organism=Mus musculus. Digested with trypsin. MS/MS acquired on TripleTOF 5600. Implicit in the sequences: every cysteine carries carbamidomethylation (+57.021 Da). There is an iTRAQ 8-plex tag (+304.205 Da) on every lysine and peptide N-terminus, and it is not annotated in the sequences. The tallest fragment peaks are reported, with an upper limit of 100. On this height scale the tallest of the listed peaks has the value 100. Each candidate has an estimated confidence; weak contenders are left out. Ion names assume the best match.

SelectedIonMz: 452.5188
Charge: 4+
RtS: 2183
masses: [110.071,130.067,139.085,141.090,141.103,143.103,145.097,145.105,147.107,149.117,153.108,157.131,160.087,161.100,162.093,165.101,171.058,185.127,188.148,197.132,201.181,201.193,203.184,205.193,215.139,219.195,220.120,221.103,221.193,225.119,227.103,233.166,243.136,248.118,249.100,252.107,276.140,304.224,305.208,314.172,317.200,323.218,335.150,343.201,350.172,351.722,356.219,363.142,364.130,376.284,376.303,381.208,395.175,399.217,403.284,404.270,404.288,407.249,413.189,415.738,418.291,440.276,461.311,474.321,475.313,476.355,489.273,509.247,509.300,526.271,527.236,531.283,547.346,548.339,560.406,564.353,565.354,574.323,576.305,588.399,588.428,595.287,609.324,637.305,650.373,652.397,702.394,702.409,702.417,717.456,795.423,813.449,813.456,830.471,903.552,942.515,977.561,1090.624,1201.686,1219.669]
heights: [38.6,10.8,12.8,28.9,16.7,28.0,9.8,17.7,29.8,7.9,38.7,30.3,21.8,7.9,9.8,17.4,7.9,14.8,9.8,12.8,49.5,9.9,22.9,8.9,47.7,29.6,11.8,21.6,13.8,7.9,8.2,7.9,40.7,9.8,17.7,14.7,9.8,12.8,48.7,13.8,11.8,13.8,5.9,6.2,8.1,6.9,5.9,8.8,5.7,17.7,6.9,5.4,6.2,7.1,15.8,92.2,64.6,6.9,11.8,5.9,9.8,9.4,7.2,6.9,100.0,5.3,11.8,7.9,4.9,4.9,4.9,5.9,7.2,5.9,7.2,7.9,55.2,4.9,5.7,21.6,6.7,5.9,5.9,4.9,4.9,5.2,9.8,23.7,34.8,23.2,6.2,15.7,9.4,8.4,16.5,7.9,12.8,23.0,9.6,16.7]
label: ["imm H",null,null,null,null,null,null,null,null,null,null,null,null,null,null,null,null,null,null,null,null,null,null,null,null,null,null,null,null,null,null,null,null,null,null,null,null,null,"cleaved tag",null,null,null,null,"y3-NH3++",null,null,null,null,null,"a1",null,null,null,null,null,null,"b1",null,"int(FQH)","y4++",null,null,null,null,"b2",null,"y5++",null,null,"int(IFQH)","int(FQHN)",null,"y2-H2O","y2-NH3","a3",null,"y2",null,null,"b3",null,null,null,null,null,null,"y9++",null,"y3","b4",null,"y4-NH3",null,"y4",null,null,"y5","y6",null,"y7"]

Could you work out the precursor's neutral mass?
Evaluating 4 × (m/z − 1.00728) gives 1806.046 Da.

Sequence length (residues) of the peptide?
10 residues in total.

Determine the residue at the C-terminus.
Lysine, written K.

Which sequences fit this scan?
VALEIFQHNK
Reliability: confident, 99%

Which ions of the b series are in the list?
b1, b2, b3 and b4.